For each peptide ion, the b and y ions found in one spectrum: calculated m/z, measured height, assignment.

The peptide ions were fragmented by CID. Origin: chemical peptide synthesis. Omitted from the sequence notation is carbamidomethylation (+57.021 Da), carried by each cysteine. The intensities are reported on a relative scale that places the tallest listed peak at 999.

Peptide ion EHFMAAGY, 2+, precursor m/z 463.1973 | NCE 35
mz = 182.081, intensity = 639, label = y1
mz = 239.103, intensity = 829, label = y2
mz = 267.109, intensity = 30, label = b2
mz = 310.140, intensity = 270, label = y3
mz = 372.660, intensity = 70, label = b7(2+)
mz = 381.177, intensity = 290, label = y4
mz = 398.676, intensity = 20, label = y7(2+)
mz = 414.177, intensity = 50, label = b3
mz = 512.217, intensity = 190, label = y5
mz = 545.218, intensity = 140, label = b4
mz = 616.255, intensity = 330, label = b5
mz = 659.286, intensity = 40, label = y6
mz = 687.292, intensity = 999, label = b6
mz = 744.313, intensity = 819, label = b7

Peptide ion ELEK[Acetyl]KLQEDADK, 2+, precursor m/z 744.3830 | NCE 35
mz = 243.134, intensity = 40, label = b2
mz = 262.140, intensity = 90, label = y2
mz = 333.177, intensity = 410, label = y3
mz = 353.156, intensity = 30, label = y6(2+)
mz = 372.177, intensity = 20, label = b3
mz = 448.204, intensity = 509, label = y4
mz = 473.746, intensity = 30, label = y8(2+)
mz = 520.785, intensity = 10, label = b8(2+)
mz = 542.282, intensity = 110, label = b4
mz = 558.798, intensity = 829, label = y9(2+)
mz = 577.246, intensity = 330, label = y5
mz = 578.298, intensity = 50, label = b9(2+)
mz = 613.817, intensity = 40, label = b10(2+)
mz = 623.320, intensity = 350, label = y10(2+)
mz = 670.377, intensity = 70, label = b5
mz = 671.330, intensity = 130, label = b11(2+)
mz = 679.862, intensity = 509, label = y11(2+)
mz = 705.305, intensity = 500, label = y6
mz = 783.461, intensity = 210, label = b6
mz = 818.389, intensity = 999, label = y7
mz = 911.520, intensity = 240, label = b7
mz = 946.484, intensity = 669, label = y8
mz = 1040.562, intensity = 260, label = b8
mz = 1116.589, intensity = 310, label = y9
mz = 1155.589, intensity = 420, label = b9
mz = 1226.626, intensity = 110, label = b10
mz = 1245.632, intensity = 130, label = y10
mz = 1341.653, intensity = 400, label = b11
mz = 1358.716, intensity = 10, label = y11

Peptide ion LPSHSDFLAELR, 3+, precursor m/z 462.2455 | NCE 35
mz = 175.119, intensity = 30, label = y1
mz = 211.144, intensity = 10, label = b2
mz = 244.645, intensity = 140, label = y4(2+)
mz = 261.637, intensity = 30, label = b5(2+)
mz = 288.203, intensity = 230, label = y2
mz = 298.176, intensity = 10, label = b3
mz = 301.187, intensity = 110, label = y5(2+)
mz = 319.151, intensity = 70, label = b6(2+)
mz = 374.721, intensity = 40, label = y6(2+)
mz = 392.685, intensity = 200, label = b7(2+)
mz = 417.246, intensity = 370, label = y3
mz = 435.235, intensity = 589, label = b4
mz = 449.227, intensity = 390, label = b8(2+)
mz = 475.751, intensity = 10, label = y8(2+)
mz = 484.745, intensity = 120, label = b9(2+)
mz = 488.283, intensity = 999, label = y4
mz = 549.267, intensity = 100, label = b10(2+)
mz = 587.796, intensity = 70, label = y10(2+)
mz = 601.367, intensity = 150, label = y5
mz = 636.323, intensity = 519, label = y11(2+)
mz = 637.294, intensity = 180, label = b6
mz = 748.435, intensity = 40, label = y6
mz = 784.362, intensity = 280, label = b7
mz = 897.446, intensity = 60, label = b8

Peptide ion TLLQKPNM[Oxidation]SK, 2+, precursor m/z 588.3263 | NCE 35
mz = 215.139, intensity = 260, label = b2
mz = 234.145, intensity = 30, label = y2
mz = 328.223, intensity = 130, label = b3
mz = 341.218, intensity = 20, label = b6(2+)
mz = 360.689, intensity = 10, label = y6(2+)
mz = 381.180, intensity = 30, label = y3
mz = 424.718, intensity = 60, label = y7(2+)
mz = 456.282, intensity = 150, label = b4
mz = 471.758, intensity = 30, label = b8(2+)
mz = 481.260, intensity = 999, label = y8(2+)
mz = 495.223, intensity = 50, label = y4
mz = 515.273, intensity = 60, label = b9(2+)
mz = 537.802, intensity = 80, label = y9(2+)
mz = 592.276, intensity = 70, label = y5
mz = 681.429, intensity = 20, label = b6
mz = 720.371, intensity = 519, label = y6
mz = 795.472, intensity = 20, label = b7
mz = 848.429, intensity = 300, label = y7
mz = 942.508, intensity = 40, label = b8
mz = 961.514, intensity = 250, label = y8
mz = 1029.540, intensity = 90, label = b9

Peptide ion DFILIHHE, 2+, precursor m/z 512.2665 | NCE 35
mz = 263.103, intensity = 470, label = b2
mz = 285.119, intensity = 190, label = y2
mz = 324.677, intensity = 20, label = y5(2+)
mz = 376.187, intensity = 390, label = b3
mz = 381.219, intensity = 370, label = y6(2+)
mz = 422.178, intensity = 310, label = y3
mz = 438.740, intensity = 90, label = b7(2+)
mz = 454.753, intensity = 290, label = y7(2+)
mz = 489.271, intensity = 210, label = b4
mz = 535.262, intensity = 509, label = y4
mz = 602.355, intensity = 60, label = b5
mz = 648.346, intensity = 999, label = y5
mz = 739.414, intensity = 60, label = b6
mz = 761.430, intensity = 440, label = y6
mz = 876.473, intensity = 60, label = b7

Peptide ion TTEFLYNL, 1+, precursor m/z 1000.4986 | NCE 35
mz = 332.145, intensity = 20, label = b3
mz = 409.208, intensity = 60, label = y3
mz = 479.214, intensity = 90, label = b4
mz = 522.292, intensity = 130, label = y4
mz = 592.298, intensity = 460, label = b5
mz = 669.361, intensity = 220, label = y5
mz = 755.361, intensity = 999, label = b6
mz = 798.403, intensity = 150, label = y6
mz = 869.404, intensity = 559, label = b7

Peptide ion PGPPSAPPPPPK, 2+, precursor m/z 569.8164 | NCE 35
mz = 252.134, intensity = 10, label = b3
mz = 341.218, intensity = 30, label = y3
mz = 349.187, intensity = 10, label = b4
mz = 438.271, intensity = 30, label = y4
mz = 444.253, intensity = 20, label = y9(2+)
mz = 492.779, intensity = 999, label = y10(2+)
mz = 507.256, intensity = 80, label = b6
mz = 521.290, intensity = 30, label = y11(2+)
mz = 535.324, intensity = 20, label = y5
mz = 632.377, intensity = 140, label = y6
mz = 701.362, intensity = 10, label = b8
mz = 703.414, intensity = 40, label = y7
mz = 790.446, intensity = 30, label = y8
mz = 798.414, intensity = 20, label = b9
mz = 887.499, intensity = 100, label = y9
mz = 895.467, intensity = 10, label = b10
mz = 1041.573, intensity = 20, label = y11

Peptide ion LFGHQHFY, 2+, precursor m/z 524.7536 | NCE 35
mz = 182.081, intensity = 80, label = y1
mz = 261.160, intensity = 70, label = b2
mz = 318.181, intensity = 20, label = b3
mz = 329.150, intensity = 200, label = y2
mz = 360.682, intensity = 170, label = b6(2+)
mz = 366.167, intensity = 50, label = y5(2+)
mz = 394.677, intensity = 260, label = y6(2+)
mz = 434.217, intensity = 999, label = b7(2+)
mz = 455.240, intensity = 70, label = b4
mz = 466.208, intensity = 90, label = y3
mz = 468.212, intensity = 290, label = y7(2+)
mz = 583.299, intensity = 40, label = b5
mz = 594.267, intensity = 70, label = y4
mz = 720.358, intensity = 330, label = b6
mz = 731.326, intensity = 40, label = y5
mz = 788.347, intensity = 340, label = y6
mz = 867.426, intensity = 80, label = b7
mz = 935.416, intensity = 30, label = y7